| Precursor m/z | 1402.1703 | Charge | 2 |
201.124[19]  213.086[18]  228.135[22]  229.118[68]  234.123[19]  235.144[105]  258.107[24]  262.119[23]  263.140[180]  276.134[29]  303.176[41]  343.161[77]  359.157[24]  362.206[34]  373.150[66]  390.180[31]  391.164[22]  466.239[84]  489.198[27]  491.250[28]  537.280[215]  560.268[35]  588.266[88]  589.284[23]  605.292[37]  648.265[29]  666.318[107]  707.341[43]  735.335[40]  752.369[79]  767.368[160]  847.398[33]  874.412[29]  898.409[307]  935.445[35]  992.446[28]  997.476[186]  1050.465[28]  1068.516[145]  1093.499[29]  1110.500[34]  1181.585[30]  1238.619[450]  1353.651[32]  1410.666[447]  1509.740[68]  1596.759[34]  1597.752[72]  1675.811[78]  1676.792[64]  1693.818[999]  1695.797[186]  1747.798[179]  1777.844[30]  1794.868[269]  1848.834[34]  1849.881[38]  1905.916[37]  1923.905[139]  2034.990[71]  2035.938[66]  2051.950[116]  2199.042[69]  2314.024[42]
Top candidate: YVVENFQETPSVGDGLAVMTEAYQR (confidence 99%)
Modified residues: none; Elemental formula: C123H187N31O42S; Precursor mass error: +3.2 ppm; Cleavages seen: 22 of 24; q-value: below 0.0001; Measured neutral mass: 2802.326 Da; Order taken from the database: Y1-V2, Q24-R25
Peak annotations: 201.124 is internal VE-CO, 229.118 is internal VE, 234.123 is internal NF-CO, 235.144 is a2, 258.107 is internal QE, 262.119 is internal NF, 263.140 is b2, 276.134 is internal FQ, 303.176 is y2, 343.161 is internal VEN, 359.157 is internal QET, 362.206 is b3, 390.180 is internal NFQ, 466.239 is y3, 491.250 is b4, 537.280 is y4, 588.266 is b5-NH3, 605.292 is b5, 666.318 is y5, 735.335 is b6-NH3, 752.369 is b6, 767.368 is y6, 847.398 is y16^2, 898.409 is y7, 992.446 is b8-NH3, 997.476 is y8, 1068.516 is y9, 1093.499 is b9-NH3, 1110.500 is b9, 1181.585 is y10, 1238.619 is y11, 1353.651 is y12, 1410.666 is y13, 1509.740 is y14, 1596.759 is y15, 1675.811 is y16-H2O, 1676.792 is y16-NH3, 1693.818 is y16, 1777.844 is y17-NH3, 1794.868 is y17, 1905.916 is b18, 1923.905 is y18, 2051.950 is y19, 2199.042 is y20

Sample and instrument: Proteolysis: trypsin. Spectra from Q Exactive.